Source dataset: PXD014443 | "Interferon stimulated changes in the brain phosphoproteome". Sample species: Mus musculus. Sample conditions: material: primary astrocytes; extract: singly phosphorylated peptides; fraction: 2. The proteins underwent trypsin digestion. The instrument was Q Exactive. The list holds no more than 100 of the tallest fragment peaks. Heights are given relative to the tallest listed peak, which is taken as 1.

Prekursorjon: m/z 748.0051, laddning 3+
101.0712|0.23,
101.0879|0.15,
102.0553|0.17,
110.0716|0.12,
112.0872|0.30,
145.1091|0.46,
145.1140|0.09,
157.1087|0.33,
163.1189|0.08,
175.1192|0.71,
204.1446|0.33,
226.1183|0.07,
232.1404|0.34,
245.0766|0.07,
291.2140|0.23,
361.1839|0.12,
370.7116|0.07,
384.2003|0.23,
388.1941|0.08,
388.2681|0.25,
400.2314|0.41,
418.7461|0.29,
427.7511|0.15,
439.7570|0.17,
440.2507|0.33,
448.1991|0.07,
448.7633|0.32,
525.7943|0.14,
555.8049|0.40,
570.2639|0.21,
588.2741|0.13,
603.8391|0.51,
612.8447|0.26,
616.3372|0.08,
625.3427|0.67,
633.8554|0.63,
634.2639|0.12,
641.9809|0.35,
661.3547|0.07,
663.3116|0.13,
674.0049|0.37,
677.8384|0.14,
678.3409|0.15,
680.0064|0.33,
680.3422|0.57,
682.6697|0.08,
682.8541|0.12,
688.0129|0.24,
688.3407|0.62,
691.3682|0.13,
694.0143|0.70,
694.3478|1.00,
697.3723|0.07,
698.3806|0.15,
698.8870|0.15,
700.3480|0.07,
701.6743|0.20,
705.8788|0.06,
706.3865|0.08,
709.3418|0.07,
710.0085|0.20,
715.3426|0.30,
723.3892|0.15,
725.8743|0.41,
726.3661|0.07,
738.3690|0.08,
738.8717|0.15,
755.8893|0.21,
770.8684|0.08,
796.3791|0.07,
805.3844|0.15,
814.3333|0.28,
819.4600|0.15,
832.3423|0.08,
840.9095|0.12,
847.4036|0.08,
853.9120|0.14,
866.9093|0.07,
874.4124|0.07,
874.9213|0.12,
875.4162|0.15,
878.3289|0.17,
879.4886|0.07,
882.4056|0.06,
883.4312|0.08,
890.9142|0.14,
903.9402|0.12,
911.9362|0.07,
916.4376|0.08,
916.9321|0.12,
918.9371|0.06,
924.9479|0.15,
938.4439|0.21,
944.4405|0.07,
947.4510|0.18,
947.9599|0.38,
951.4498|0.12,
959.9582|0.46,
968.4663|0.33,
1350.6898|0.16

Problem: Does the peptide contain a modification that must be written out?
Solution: Yes, the peptide has an iTRAQ 4-plex tag on the N-terminus, oxidation on M2 and phosphorylation on S3.

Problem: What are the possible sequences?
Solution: [+144.1021]-SM[+15.9949]S[+79.9663]ADEDLQEPSRRPQR
Estimated confidence: probable
Other candidates: [+144.1021]-S[+79.9663]M[+15.9949]SADEDLQEPSRRPQR (outside chance)
Positional isomers that this scan does not fully resolve.

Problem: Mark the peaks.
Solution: [(101.07, "immonium Q"), (102.06, "immonium E"), (112.09, "immonium R-NH3"), (145.11, "intact tag"), (157.11, "y1-H2O"), (175.12, "y1"), (204.14, "a1"), (232.14, "b1"), (400.23, "y3"), (439.76, "y7-H2O 2+"), (440.25, "y7-NH3 2+"), (448.20, "b3-H3PO4"), (448.76, "y7 2+"), (625.34, "y10-NH3 2+"), (633.86, "y10 2+"), (634.26, "b5-H3PO4"), (682.85, "y11-NH3 2+"), (691.37, "y11 2+"), (715.34, "parent-H3PO4 3+"), (755.89, "y12 2+"), (878.33, "b7-H3PO4"), (879.49, "y7-NH3"), (883.43, "y15-H3PO4 2+")]

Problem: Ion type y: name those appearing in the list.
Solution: y1, y3, y7, y10, y11 and y12.